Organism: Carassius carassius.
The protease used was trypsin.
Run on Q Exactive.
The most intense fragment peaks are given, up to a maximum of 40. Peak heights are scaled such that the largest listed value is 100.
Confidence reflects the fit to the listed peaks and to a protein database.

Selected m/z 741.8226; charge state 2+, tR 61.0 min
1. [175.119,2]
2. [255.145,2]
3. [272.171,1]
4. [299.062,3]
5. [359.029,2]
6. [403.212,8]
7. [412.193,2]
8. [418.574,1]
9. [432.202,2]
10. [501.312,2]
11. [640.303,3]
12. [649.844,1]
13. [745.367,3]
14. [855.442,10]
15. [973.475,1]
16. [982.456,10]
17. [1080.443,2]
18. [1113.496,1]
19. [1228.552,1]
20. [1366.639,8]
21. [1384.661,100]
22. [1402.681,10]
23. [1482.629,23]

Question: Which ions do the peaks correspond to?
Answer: 175.119 (y1 +R), 272.171 (y2 +P), 403.212 (y3 +M), 745.367 (y6 +NLD), 973.475 (y8 +LD), 1080.443 (b9), 255.145 (y2-17), 1228.552 (y11-98), 412.193 (b4-98), 640.303 (b6-98), 982.456 (b9-98), 1113.496 (b10-98)

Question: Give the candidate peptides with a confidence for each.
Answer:
- RGES[Phospho]LDNLDMPR (0.99)

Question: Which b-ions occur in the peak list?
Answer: b9.

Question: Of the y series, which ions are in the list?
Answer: y1, y2, y3, y6 and y8.

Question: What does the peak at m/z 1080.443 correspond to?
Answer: It is b9 at m/z 1080.443: the first 9 residues (RGESLDNLD), charge 1+.

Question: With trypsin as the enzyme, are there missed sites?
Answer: It contains 1, located after R1.